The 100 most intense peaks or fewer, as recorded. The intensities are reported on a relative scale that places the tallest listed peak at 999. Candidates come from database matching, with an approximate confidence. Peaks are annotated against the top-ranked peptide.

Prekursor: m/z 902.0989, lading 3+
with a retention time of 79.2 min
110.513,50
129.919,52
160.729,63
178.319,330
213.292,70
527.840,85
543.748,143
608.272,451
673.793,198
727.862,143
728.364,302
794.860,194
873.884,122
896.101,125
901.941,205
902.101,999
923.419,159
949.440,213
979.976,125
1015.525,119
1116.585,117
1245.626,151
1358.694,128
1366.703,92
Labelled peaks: {"543.748": "b9^2", "608.272": "b10^2", "673.793": "b11^2", "728.364": "y6-H2O", "794.860": "b13^2", "873.884": "b15^2", "896.101": "precursor-H2O^3", "902.101": "precursor^3", "923.419": "b16^2", "949.440": "b8", "979.976": "b17^2", "1015.525": "y9", "1116.585": "y10", "1245.626": "y11", "1358.694": "y12"}
Best candidate: TREGNDLYHEMIETGVIQLENDK (90%)
Molecular formula: C114H182N32O42S; Precursor error: -2.3 ppm; Bond coverage: 10 of 22; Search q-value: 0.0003; Neutral mass: 2703.275 Da

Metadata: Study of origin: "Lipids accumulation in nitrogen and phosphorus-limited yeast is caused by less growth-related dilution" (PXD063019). The study covers Yarrowia lipolytica and Rhodotorula toruloides. The sample: strain: IFO0880; material: cells; method: label-free data-dependent acquisition, Orbitrap Fusion Lumos. Digestion: trypsin. Precursors were fragmented using HCD.